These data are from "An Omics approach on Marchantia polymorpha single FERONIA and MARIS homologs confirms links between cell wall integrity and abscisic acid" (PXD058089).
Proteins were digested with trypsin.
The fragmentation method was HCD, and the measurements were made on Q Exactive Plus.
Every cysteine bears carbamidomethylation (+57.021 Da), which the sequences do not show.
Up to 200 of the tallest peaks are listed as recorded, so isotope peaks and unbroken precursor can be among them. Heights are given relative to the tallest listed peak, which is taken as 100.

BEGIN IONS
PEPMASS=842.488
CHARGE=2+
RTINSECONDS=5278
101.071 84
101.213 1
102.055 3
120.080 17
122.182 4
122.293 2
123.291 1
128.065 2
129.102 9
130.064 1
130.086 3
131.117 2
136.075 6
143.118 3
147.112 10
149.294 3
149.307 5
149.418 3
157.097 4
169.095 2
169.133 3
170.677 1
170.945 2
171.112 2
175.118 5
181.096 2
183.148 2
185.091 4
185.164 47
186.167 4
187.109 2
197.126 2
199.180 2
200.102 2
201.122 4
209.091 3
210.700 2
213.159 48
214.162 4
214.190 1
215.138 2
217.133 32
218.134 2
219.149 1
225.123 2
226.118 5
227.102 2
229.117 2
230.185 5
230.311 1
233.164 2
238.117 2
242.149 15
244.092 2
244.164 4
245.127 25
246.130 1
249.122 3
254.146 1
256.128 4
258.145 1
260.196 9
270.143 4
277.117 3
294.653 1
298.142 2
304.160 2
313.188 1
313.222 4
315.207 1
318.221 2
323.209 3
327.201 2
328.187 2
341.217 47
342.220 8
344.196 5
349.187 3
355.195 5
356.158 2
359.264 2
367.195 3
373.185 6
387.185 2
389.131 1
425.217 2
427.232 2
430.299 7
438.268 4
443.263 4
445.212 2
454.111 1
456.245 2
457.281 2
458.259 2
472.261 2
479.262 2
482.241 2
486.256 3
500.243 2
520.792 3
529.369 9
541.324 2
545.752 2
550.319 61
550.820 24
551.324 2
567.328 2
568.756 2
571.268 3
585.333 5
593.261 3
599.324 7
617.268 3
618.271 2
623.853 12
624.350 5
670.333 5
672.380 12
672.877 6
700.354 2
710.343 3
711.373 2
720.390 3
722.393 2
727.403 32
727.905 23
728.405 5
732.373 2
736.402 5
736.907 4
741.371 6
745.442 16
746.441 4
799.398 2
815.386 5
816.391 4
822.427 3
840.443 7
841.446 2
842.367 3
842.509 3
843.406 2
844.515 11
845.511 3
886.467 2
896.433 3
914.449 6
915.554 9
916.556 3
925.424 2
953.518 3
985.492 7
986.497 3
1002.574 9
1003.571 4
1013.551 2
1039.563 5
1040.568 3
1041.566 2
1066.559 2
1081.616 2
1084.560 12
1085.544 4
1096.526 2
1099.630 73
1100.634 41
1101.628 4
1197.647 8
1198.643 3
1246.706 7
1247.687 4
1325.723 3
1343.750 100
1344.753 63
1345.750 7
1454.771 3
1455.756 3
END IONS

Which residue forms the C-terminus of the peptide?
It is lysine (K).

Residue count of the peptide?
16 amino acid residues.

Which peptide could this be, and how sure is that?
VLQPFPSAVTDVAVLK 0.99

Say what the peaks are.
1343.750 y13, 101.071 imm. Q, 1099.630 y11, 1344.753 y13 iso1, 550.319 y11++, 213.159 b2, 185.164 a2, 341.217 b3, 1100.634 y11 iso1, 217.133 internal PF-CO, 727.403 y14-H2O++, 245.127 internal PF, 550.820 y11++ iso1, 727.905 y14-H2O++ iso1, 120.080 imm. F, 745.442 y7, 242.149 internal LQ, 672.380 y13++, 623.853 y12++, 844.515 y8, 147.112 y1, 1002.574 y10, 529.369 y5, 129.102 y1-H2O, 260.196 y2, 915.554 y9, 342.220 b3 iso1, 1345.750 y13 iso2, 430.299 y4, 1246.706 y12, 672.877 y13++ iso1, 373.185 internal QPF, 355.195 internal PSAV, 585.333 b5, 226.118 internal QP, 624.350 y12++ iso1, 736.402 y14++, 728.405 y14-H2O++ iso2, 736.907 y14++ iso1, 313.222 a3, 1003.571 y10 iso1, 214.162 b2 iso1, 256.128 internal PSA, 185.091 internal PS, 746.441 y7 iso1, 438.268 b4, 186.167 a2 iso1, 157.097 internal PS-CO, 201.122 internal VT, 130.086 y1-NH3, 1454.771 y14-NH3, 571.268 internal PSAVTD, 323.209 b3-H2O, 845.511 y8 iso1, 143.118 internal AV-CO, 916.556 y9 iso1, 1081.616 y11-H2O, 359.264 y3, 238.117 internal PSA-H2O, 567.328 b5-H2O, 387.185 internal AVTD, 456.245 internal PSAVT, 218.134 internal PF-CO iso1, 551.324 y11++ iso2, 171.112 internal AV, 258.145 internal SAV, 246.130 internal PF iso1

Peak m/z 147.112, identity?
What appears at m/z 147.112 is y1, namely the last residue (K), charge 1+.